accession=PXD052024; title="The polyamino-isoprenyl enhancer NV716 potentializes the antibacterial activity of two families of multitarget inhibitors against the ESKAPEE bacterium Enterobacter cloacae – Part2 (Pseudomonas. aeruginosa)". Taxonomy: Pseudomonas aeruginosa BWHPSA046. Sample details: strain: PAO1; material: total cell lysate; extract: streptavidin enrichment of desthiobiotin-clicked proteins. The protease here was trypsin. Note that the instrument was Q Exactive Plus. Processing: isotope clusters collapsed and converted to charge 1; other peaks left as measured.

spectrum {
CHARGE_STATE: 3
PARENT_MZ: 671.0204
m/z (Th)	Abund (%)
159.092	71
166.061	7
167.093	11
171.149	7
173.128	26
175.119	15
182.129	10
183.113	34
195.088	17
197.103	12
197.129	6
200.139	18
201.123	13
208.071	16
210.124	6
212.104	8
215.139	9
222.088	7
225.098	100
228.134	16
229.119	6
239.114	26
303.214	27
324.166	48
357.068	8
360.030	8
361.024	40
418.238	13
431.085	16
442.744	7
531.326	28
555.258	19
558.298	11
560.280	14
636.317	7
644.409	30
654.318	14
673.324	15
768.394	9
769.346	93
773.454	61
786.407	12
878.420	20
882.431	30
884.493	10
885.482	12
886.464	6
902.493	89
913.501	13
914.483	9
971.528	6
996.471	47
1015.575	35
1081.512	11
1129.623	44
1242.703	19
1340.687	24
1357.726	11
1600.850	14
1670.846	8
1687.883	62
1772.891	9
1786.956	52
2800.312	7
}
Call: SHVSGSVDLNLEELIDRK (prob. 99%)
Modified residues: none | Formula: C85H143N25O31 | Calculated mass: 2010.0382 Da | Precursor error: +0.6 ppm | Backbone bonds with an ion: 13 of 17 | Species: Pseudomonas aeruginosa | Measured neutral mass: 2010.039 Da
Ions assigned:
197.103 → a2
200.139 → internal LN-CO
201.123 → internal DL-CO
225.098 → b2
228.134 → internal LN
229.119 → internal DL
303.214 → y2
324.166 → b3
418.238 → y3
442.744 → y7-H2O++
531.326 → y4
644.409 → y5
654.318 → b7
769.346 → b8
773.454 → y6
882.431 → b9
902.493 → y7
996.471 → b10
1015.575 → y8
1129.623 → y9
1242.703 → y10
1357.726 → y11
1600.850 → y14
1670.846 → y15-NH3
1687.883 → y15
1786.956 → y16